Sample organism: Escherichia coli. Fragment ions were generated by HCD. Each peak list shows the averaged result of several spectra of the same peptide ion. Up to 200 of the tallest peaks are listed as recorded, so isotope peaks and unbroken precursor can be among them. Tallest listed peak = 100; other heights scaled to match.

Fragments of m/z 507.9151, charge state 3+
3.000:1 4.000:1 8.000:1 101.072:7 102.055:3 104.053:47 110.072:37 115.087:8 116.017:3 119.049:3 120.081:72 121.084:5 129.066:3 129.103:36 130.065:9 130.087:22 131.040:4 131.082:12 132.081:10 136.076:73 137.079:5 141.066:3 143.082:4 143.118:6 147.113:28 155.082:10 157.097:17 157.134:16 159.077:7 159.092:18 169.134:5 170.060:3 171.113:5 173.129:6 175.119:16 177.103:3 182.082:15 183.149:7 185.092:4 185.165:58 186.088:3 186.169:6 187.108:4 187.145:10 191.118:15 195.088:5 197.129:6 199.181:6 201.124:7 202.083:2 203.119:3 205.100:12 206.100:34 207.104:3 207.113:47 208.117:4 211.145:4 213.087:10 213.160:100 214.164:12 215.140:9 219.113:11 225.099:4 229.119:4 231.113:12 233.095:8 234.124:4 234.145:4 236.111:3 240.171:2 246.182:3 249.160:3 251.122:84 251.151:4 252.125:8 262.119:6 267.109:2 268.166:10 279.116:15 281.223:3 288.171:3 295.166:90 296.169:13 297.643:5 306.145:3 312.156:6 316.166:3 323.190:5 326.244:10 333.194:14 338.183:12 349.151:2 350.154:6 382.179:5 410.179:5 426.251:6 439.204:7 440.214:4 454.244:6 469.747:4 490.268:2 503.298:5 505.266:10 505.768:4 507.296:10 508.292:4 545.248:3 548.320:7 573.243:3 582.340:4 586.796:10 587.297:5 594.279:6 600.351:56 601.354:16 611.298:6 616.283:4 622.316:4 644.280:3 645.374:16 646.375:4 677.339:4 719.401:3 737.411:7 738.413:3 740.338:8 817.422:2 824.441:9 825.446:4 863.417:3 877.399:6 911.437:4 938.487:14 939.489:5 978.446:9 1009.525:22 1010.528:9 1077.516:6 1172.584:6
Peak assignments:
147.113  y(1)+ +K
333.194  y(2)+ +W
503.298  y(4)+ +GL
600.351  y(5)+ +P
737.411  y(6)+ +H
824.441  y(7)+ +S
938.487  y(8)+ +N
469.747  y(8)++
1009.525  y(9)+ +A
505.266  y(9)++
1172.584  y(10)+ +Y
586.796  y(10)++
622.316  y(11)++ +A
279.116  b(2)+ +MF
350.154  b(3)+ +A
129.103  y(1)-H2O+
130.087  y(1)-NH3+
316.166  y(2)-NH3+
251.122  a(2)+
268.166  internal PGL
306.145  internal AYA
349.151  internal YAN
382.179  internal FAY
410.179  internal ANSH
454.244  internal PGLW
104.053  M immonium
110.072  H immonium
120.081  F immonium
136.076  Y immonium
159.092  W immonium
121.084  F immonium M+1
137.079  Y immonium M+1
252.125  a(2)+ M+1
505.768  y(9)++ M+1
587.297  y(10)++ M+1
601.354  y(5)+ M+1
738.413  y(6)+ M+1
825.446  y(7)+ M+1
939.489  y(8)+ M+1
1010.528  y(9)+ M+1
Proposed peptide: MFAYANSHPGLWK
Confidence: almost certain
Lower-ranked matches: none close
Chemical formula: C72H100N18O17S; Theoretical neutral mass: 1520.7235 Da; Bonds covered: 10 of 12; Protein: Uncharacterized electron transport protein YkgF (ykgF, P77536); Protein's organism: Escherichia coli; Stretches of unproven order: M1-F2, G10-L11